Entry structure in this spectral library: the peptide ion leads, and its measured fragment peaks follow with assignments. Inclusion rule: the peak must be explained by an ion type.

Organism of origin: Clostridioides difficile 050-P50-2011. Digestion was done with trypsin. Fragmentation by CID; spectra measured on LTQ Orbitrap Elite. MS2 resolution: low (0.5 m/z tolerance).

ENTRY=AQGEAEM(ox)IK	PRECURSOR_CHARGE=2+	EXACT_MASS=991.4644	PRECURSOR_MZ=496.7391
#ProductMz|rel. int.|ion
183.06|10|b2-NH3+
200.02|21|b2+
257.05|3|b3+
369.17|6|b4-NH3+
386.04|5|b4+
457.05|8|b5+
461.44|15|y8++
487.92|45|parent-H2O++
536.38|5|y4+
607.26|16|y5+
608.37|5|y5+ isotope
736.44|7|y6+
793.42|100|y7+
794.46|35|y7+ isotope
846.37|4|b8+
//
Probability: 99%